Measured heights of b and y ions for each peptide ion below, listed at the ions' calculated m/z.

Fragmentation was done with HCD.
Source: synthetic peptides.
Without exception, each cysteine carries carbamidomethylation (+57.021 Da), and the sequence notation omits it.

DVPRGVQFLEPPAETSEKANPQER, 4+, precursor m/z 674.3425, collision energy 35
1456.703[1] "y13"
1159.570[4] "y10"
1141.600[12] "b10"
1058.522[4] "y9"
1012.557[5] "b9"
971.490[4] "y8"
899.473[24] "b8"
898.445[3] "y16(2+)"
842.448[9] "y7"
841.903[4] "y15(2+)"
827.422[8] "y22(3+)"
818.920[4] "b15(2+)"
777.381[100] "y14(2+)"
752.405[20] "b7"
728.855[42] "y13(2+)"
714.353[15] "y6"
680.329[9] "y12(2+)"
668.356[7] "b12(2+)"
644.810[5] "y11(2+)"
643.316[10] "y5"
624.346[5] "b6"
580.289[7] "y10(2+)"
571.304[1] "b10(2+)"
529.765[2] "y9(2+)"
529.273[22] "y4"
525.278[2] "b5"
518.590[40] "y14(3+)"
506.782[3] "b9(2+)"
486.249[7] "y8(2+)"
468.257[2] "b4"
450.240[7] "b8(2+)"
421.728[2] "y7(2+)"
376.706[5] "b7(2+)"
304.162[2] "y2"
265.140[2] "y4(2+)"
215.103[9] "b2"
175.119[28] "y1"

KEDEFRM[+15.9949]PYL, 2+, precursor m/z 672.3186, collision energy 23
1215.535[44] "y9"
1086.492[44] "y8"
971.466[17] "y7"
952.419[19] "b7"
842.423[21] "y6"
805.384[8] "b6"
695.354[8] "y5"
606.771[100] "b9(2+)"
539.253[6] "y4"
525.240[6] "b8(2+)"
502.214[8] "b4"
476.713[6] "b7(2+)"
392.218[19] "y3"
373.172[19] "b3"
258.145[9] "b2"
132.102[2] "y1"

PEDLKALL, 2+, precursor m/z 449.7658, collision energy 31
801.472[40] "y7"
767.430[13] "b7"
672.429[26] "y6"
654.346[60] "b6"
583.309[36] "b5"
455.214[51] "b4"
444.318[40] "y4"
384.219[53] "b7(2+)"
342.130[100] "b3"
327.676[38] "b6(2+)"
245.186[43] "y2"
227.103[72] "b2"
132.102[70] "y1"

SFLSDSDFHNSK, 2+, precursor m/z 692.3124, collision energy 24
1237.512[3] "b11"
1149.517[45] "y10"
1036.437[100] "b9"
949.401[28] "y8"
899.378[2] "b8"
834.374[23] "y7"
752.310[3] "b7"
747.342[9] "y6"
648.796[14] "y11(2+)"
637.283[2] "b6"
632.315[13] "y5"
619.260[1] "b11(2+)"
575.262[98] "y10(2+)"
550.251[5] "b5"
518.722[20] "b9(2+)"
485.247[11] "y4"
475.204[3] "y8(2+)"
435.224[8] "b4"
417.691[1] "y7(2+)"
348.188[36] "y3"
235.108[81] "b2"
234.145[7] "y2"
147.113[3] "y1"

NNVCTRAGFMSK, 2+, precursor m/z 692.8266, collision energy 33
1238.541[25] "b11"
1156.560[44] "y10"
1151.508[42] "b10"
1057.492[90] "y9"
1020.468[34] "b9"
897.461[26] "y8"
873.400[14] "b8"
816.378[6] "b7"
796.413[13] "y7"
640.312[9] "y6"
635.805[25] "y11(2+)"
578.784[29] "y10(2+)"
569.275[11] "y5"
529.250[13] "y9(2+)"
510.738[8] "b9(2+)"
365.185[17] "y3"
328.162[35] "b3"
234.145[67] "y2"
229.093[100] "b2"
147.113[52] "y1"

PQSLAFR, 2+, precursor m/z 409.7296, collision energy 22
721.399[39] "y6"
593.341[100] "y5"
506.309[9] "y4"
426.235[1] "b4"
393.224[8] "y3"
361.203[3] "y6(2+)"
322.187[2] "y2"
313.151[6] "b3"
226.119[37] "b2"
175.119[3] "y1"

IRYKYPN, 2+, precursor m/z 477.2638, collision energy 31
724.414[46] "b5"
561.351[35] "b4"
411.237[8] "b6(2+)"
393.177[10] "y3"
362.711[11] "b5(2+)"
270.192[8] "b2"
230.114[100] "y2"
133.061[7] "y1"

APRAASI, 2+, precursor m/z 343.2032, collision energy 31
614.362[57] "y6"
554.305[100] "b6"
517.309[17] "y5"
467.272[84] "b5"
396.235[58] "b4"
325.198[36] "b3"
307.685[7] "y6(2+)"
219.134[38] "y2"
198.621[11] "b4(2+)"
132.102[96] "y1"

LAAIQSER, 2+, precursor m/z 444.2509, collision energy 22
774.410[31] "y7"
703.373[100] "y6"
632.336[32] "y5"
519.252[56] "y4"
497.308[2] "b5"
391.194[17] "y3"
387.709[6] "y7(2+)"
369.250[6] "b4"
352.190[15] "y6(2+)"
316.672[8] "y5(2+)"
260.130[2] "y4(2+)"
256.166[33] "b3"
185.128[61] "b2"
175.119[2] "y1"

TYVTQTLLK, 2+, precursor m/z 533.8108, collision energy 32
965.567[6] "y8"
802.503[100] "y7"
703.435[59] "y6"
602.387[8] "y5"
474.329[8] "y4"
373.281[6] "y3"
364.187[6] "b3"
265.118[61] "b2"
260.197[6] "y2"
147.113[6] "y1"

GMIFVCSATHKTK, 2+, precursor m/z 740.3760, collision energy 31
1291.683[4] "y11"
1232.591[3] "b11"
1178.599[58] "y10"
1104.496[4] "b10"
1031.530[59] "y9"
932.462[100] "y8"
772.431[29] "y7"
685.399[8] "y6"
646.345[21] "y11(2+)"
614.362[15] "y5"
589.803[37] "y10(2+)"
548.290[3] "b5"
516.269[15] "y9(2+)"
513.314[13] "y4"
466.735[12] "y8(2+)"
449.222[21] "b4"
376.255[12] "y3"
302.153[67] "b3"
248.160[15] "y2"
189.069[28] "b2"
147.113[12] "y1"

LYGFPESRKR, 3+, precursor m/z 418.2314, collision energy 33
772.442[14] "y6"
675.390[3] "y5"
570.301[71] "y9(2+)"
546.347[4] "y4"
488.770[100] "y8(2+)"
460.259[9] "y7(2+)"
386.725[43] "y6(2+)"
303.214[4] "y2"
277.155[3] "b2"
273.677[14] "y4(2+)"
175.119[37] "y1"

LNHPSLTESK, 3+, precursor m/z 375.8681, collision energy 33
763.410[4] "b7"
761.404[91] "y7"
664.351[28] "y6"
662.362[4] "b6"
577.319[14] "y5"
549.278[15] "b5"
506.757[5] "y9(2+)"
464.235[56] "y4"
462.246[3] "b4"
449.735[8] "y8(2+)"
381.206[24] "y7(2+)"
365.193[42] "b3"
363.187[22] "y3"
275.143[5] "b5(2+)"
234.145[100] "y2"
232.621[4] "y4(2+)"
228.134[4] "b2"
147.113[54] "y1"